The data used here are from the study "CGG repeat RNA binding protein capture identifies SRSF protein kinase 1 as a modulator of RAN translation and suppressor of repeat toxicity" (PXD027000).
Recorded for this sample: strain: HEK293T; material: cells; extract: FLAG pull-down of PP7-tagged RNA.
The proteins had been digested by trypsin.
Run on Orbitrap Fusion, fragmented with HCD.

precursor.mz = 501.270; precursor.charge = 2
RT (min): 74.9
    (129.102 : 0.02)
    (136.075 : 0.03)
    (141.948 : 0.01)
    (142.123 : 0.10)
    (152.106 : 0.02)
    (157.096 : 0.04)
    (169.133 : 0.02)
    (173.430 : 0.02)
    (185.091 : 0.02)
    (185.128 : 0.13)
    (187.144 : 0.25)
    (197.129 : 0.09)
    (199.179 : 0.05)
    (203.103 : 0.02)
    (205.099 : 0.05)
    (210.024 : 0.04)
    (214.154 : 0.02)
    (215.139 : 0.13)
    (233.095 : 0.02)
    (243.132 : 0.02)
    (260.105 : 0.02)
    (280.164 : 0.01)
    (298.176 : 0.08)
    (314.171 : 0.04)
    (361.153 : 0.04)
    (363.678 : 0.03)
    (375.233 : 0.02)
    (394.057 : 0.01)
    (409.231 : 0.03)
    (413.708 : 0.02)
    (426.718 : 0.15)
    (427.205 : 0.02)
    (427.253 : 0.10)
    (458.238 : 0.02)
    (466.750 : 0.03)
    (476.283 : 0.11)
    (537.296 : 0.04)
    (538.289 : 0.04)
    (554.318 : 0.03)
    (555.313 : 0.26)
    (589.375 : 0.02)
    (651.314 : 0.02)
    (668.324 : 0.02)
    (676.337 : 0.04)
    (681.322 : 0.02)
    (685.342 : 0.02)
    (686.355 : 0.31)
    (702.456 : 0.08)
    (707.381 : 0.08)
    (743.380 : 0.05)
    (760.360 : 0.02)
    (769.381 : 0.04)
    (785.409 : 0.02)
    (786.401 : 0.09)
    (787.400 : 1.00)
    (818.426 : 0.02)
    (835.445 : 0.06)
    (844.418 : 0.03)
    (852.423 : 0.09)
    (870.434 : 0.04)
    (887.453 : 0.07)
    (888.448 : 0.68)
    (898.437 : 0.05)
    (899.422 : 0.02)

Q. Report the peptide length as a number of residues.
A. Number of residues: 8.

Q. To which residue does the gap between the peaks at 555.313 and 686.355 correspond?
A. gap=131.042; residue=methionine (M); residue mass=131.040

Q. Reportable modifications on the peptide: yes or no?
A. Yes, report a heavy SILAC label on R8.

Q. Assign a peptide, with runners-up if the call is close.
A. ITTMQLER(+10.01) - 0.99

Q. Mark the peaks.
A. int. TT-H2O at 185.091, y1 at 185.128, a2 at 187.144, b2-H2O at 197.129, int. TT at 203.103, int. TM-CO at 205.099, b2 at 215.139, int. TM at 233.095, int. LE at 243.132, int. MQ at 260.105, b3-H2O at 298.176, y2 at 314.171, int. TMQ at 361.153, y3 at 427.253, y4-NH3 at 538.289, y4 at 555.313, y5 at 686.355, y6 at 787.400, y7-H2O at 870.434, y7 at 888.448